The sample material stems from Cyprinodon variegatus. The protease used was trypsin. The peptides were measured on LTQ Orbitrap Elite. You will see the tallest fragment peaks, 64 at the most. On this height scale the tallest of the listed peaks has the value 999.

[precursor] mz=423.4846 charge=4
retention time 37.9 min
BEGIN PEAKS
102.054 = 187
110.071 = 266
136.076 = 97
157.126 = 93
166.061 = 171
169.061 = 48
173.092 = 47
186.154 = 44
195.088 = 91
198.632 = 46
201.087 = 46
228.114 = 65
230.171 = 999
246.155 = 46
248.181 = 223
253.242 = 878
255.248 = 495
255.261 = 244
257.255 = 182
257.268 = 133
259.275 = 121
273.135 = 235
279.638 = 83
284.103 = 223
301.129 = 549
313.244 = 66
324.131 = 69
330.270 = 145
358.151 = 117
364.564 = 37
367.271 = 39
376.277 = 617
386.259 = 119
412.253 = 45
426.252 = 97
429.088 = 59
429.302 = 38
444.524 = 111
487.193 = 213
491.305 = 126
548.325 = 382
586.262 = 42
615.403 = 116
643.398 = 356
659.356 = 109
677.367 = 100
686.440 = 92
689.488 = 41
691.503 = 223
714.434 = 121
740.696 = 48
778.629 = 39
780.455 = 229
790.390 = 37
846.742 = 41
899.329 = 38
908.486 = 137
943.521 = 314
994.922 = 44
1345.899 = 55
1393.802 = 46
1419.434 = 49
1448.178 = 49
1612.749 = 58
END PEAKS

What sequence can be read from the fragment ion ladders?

The precursor is at m/z 423.4846, its charge is 4+, and its neutral mass is 1689.909 Da.

y ions: C-terminus first, starting mass water plus a proton (19.018):
y1 376.277: +357.259 = K(+229.16)
y2 491.305: +115.028 = D
y3 548.325: +57.020 = G
y4 677.367: +129.042 = E
How far from the last y ion to MH+? 1013.55 = an open gap

Beginning at a proton (1.007), read the b ions from the N-terminus:
b2 301.129: +300.122 = a gap consistent with H + Y, or N + W
b3 358.151: +57.022 = G
b4 487.193: +129.042 = E
b5 586.262: +99.069 = V
b6 943.521: +357.259 = K(+229.16)

Given the precursor mass, the b ion at 943.521 and the y ion at 677.367 break bonds that are 71.04 apart: A

Combined: [gap 300.122]GEVK[TMT6plex]AEGDK[TMT6plex]. These steps give only the mass of each gap.

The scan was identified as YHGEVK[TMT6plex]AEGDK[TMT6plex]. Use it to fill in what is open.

The gap of 300.122 is YH, calculated 300.122.
Whole peptide: calculated 1689.909 Da, measured 1689.909.

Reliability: 99%
Explained peaks:
mz,ion
376.277,y1+
491.305,y2+
246.155,y2++
548.325,y3+
677.367,y4+
301.129,b2+
358.151,b3+
487.193,b4+
586.262,b5+
943.521,b6+
659.356,y4-H2O+
273.135,a2+
324.131,int HGE
643.398,int GEVK[TMT6plex]
102.054,Imm-E
110.071,Imm-H
136.076,Imm-Y
230.171,tag ion